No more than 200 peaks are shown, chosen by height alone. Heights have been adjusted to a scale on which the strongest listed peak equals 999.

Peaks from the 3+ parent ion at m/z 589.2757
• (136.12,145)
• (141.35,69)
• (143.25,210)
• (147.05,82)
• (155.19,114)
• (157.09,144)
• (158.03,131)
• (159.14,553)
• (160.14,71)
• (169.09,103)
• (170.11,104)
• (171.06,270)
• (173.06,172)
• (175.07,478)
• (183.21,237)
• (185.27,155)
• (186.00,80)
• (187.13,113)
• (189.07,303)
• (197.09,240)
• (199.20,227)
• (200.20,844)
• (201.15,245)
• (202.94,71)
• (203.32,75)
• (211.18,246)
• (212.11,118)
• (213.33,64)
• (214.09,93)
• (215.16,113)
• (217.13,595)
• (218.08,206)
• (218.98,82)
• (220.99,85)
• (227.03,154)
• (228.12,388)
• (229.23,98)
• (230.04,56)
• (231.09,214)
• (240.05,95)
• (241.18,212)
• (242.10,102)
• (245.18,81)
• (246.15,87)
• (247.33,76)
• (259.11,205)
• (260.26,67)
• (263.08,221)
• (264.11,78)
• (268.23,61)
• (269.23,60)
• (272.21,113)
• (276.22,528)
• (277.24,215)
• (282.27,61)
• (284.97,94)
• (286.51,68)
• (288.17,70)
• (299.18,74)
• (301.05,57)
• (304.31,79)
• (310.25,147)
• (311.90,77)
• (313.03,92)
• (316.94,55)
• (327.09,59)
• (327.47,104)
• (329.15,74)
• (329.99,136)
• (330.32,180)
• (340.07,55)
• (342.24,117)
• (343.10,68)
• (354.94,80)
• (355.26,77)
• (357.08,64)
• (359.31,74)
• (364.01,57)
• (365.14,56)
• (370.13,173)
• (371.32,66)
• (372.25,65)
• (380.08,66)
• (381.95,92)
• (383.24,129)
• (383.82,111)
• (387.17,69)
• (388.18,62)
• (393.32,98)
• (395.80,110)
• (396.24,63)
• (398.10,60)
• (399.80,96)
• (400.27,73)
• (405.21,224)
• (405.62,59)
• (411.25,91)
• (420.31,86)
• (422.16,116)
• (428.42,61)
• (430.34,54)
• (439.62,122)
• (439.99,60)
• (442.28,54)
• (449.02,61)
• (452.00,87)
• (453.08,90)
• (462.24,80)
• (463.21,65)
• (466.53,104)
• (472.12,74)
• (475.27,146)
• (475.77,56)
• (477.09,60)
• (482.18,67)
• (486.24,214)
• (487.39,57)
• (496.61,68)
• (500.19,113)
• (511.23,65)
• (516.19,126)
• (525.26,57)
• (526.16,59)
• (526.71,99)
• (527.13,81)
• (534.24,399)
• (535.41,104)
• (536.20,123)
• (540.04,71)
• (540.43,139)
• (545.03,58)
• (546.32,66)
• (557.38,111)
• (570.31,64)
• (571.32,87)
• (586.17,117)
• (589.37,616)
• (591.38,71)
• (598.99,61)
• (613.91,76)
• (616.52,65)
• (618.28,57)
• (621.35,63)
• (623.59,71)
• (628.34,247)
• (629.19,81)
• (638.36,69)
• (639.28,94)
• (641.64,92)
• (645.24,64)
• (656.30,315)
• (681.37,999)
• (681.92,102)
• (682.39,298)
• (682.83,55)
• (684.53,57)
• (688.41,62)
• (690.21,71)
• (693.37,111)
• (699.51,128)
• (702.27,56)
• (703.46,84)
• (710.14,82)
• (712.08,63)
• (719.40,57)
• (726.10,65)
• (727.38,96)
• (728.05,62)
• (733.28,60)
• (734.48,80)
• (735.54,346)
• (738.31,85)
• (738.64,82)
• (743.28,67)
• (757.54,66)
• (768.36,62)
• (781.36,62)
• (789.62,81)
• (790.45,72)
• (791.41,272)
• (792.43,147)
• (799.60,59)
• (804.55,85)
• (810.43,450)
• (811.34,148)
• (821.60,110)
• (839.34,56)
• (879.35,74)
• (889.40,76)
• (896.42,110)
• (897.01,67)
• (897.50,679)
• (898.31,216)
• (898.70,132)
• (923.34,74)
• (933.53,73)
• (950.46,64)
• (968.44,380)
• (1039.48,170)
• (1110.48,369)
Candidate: NLEEAVAAASEFEETR, probability 99%
Calculated mass: 1764.8166 Da; Precursor error: -6.4 ppm; Observed mass: 1764.805 Da
Assignments:
157.09 y1-H2O
175.07 y1
200.20 a2
228.12 b2
259.11 y2-NH3
276.22 y2
329.15 a3
357.08 b3
387.17 y3-H2O
399.80 b8++
405.21 y3
486.24 b4
487.39 b4 isotope
534.24 y4
535.41 y4 isotope
638.36 b6-H2O
639.28 b6-NH3
656.30 b6
681.37 y5 or b13++
727.38 b7
810.43 y6
811.34 y6 isotope
879.35 y7-H2O
897.50 y7
898.31 y7 isotope
968.44 y8
1039.48 y9
1110.48 y10

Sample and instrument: Organism(s): Prymnesium parvum. Sample details: strain: 12B1; material: lyophilized cell pellet; extract: tryptic peptides (urea/SDS lysate). Proteins were subjected to digestion with trypsin. MS2 spectra: HCD, acquired on Orbitrap Fusion. Low-resolution MS/MS; allow 0.5 m/z on fragment masses.